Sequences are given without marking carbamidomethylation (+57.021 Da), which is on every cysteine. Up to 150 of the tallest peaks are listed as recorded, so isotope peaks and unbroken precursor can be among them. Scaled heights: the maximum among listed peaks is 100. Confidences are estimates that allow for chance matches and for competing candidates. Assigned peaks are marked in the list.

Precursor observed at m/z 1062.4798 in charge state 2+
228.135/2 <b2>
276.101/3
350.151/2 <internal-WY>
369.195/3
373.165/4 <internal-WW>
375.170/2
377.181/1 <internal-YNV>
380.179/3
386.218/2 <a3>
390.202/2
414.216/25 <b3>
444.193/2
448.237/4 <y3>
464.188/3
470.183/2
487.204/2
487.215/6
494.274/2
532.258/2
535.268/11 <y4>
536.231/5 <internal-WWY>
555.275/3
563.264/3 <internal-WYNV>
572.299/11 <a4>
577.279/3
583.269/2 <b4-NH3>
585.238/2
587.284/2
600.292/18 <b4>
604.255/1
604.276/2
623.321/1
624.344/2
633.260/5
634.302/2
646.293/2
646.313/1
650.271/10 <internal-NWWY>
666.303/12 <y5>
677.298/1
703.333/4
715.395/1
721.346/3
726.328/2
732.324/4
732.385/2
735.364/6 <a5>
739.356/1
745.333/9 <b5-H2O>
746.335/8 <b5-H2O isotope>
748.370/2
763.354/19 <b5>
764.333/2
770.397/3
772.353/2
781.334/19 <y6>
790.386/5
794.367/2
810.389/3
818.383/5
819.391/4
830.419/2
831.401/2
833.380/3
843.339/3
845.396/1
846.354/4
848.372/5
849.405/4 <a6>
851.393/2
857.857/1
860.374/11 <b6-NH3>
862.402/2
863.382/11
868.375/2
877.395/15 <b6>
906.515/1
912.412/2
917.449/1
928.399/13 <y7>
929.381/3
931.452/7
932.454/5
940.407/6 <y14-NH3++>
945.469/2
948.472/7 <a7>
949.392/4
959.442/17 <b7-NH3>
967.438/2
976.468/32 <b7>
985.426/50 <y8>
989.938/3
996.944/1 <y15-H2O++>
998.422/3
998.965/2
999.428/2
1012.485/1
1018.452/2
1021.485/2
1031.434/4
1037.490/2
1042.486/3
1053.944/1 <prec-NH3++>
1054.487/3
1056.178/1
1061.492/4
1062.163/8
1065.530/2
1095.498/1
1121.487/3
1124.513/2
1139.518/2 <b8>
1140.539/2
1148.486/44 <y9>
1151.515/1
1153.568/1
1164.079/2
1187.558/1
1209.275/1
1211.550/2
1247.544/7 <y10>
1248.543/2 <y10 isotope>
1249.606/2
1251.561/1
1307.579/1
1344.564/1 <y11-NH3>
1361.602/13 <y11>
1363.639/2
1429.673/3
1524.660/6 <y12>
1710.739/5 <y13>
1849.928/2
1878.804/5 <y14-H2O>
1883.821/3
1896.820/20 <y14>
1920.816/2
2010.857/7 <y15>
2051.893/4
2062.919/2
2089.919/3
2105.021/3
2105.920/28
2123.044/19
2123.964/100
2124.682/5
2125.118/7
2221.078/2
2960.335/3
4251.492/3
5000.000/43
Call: INWWYNVYGFDMSCIR
Certainty: 0.99
PTMs: only the fixed ones
Theoretical neutral mass: 2122.9393 Da
Mass error: +2.7 ppm

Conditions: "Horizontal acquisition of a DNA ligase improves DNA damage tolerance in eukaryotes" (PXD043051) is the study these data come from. Taxon: Adineta vaga. Sample details: material: whole animal soluble protein extract. enzyme=trypsin. Acquired on timsTOF Pro.